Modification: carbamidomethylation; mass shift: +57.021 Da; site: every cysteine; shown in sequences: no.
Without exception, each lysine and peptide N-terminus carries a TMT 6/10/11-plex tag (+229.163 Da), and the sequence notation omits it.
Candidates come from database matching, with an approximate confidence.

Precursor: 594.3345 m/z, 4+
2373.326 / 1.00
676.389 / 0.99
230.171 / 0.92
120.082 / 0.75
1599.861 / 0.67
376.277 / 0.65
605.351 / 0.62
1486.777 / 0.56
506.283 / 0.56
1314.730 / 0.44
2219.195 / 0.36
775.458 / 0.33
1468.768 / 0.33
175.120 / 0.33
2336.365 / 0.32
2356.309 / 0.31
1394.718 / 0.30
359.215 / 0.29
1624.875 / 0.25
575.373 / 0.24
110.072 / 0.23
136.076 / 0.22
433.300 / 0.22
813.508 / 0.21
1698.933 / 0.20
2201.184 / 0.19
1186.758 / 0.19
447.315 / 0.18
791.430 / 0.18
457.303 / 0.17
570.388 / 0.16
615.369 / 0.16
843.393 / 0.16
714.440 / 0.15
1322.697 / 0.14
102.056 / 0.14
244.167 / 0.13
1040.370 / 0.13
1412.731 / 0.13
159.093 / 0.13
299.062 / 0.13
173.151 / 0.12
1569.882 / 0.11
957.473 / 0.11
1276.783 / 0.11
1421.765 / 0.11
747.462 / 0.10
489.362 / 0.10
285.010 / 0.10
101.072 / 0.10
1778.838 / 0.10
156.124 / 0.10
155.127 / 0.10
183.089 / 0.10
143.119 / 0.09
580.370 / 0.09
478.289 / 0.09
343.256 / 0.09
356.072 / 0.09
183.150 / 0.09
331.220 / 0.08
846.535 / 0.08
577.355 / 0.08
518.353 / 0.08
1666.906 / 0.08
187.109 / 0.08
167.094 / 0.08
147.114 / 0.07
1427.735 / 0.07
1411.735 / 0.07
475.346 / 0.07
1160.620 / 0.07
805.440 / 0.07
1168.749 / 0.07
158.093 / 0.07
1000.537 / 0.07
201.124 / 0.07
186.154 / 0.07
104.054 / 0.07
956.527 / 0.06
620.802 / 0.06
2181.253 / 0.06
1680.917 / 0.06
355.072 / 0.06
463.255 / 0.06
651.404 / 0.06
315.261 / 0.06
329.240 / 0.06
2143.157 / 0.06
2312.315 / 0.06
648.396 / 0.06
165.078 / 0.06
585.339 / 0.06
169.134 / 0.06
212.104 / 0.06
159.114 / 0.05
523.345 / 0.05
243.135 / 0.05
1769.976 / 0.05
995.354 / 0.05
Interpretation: EFVAVLGDKPNQFGK with a potassium ion in place of a proton (+37.956 Da) (unlocalised), probability 90%
From protein: Malate synthase (aceB, Q0K9K7)
Taxon: Cupriavidus necator
Peak identities: {"y(1)": 376.277, "y(2)": 433.300, "y(3)": 580.370, "y(7)": 1276.783, "y(9)": 1486.777, "y(10)": 1599.861, "y(11)": 1698.933, "y(12)": 1769.976, "b(1)": 359.215, "b(2)": 506.283, "b(3)": 605.351, "b(4)": 676.389, "b(5)": 775.458, "b(11)": 1666.906, "y(5)-NH3": 805.440, "y(8)-NH3": 1412.731, "y(9)-H2O": 1468.768, "y(10)-H2O^2+": 791.430, "y(11)-H2O": 1680.917, "a(1)": 331.220, "a(2)": 478.289, "a(3)": 577.355, "a(4)": 648.396, "a(5)": 747.462, "imm Q": 101.072, "imm E": 102.056, "imm F": 120.082, "cleaved tag": 230.171}

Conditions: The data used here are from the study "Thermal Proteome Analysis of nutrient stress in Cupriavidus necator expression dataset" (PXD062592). The sample is from Cupriavidus necator H16. Cells lysed in urea or heated over a 30–100 °C gradient then lysed; tryptic digestion, TMT-10plex labelling for thermal profiling; nano-LC C18, 300 min gradient; Q Exactive positive mode, top-12 DDA HCD; MaxQuant search. The sample: strain: H16; material: cells. Protein digestion was performed with trypsin. For these measurements the instrument was Q Exactive. Charge deconvolution was applied to those fragments whose charge was readable.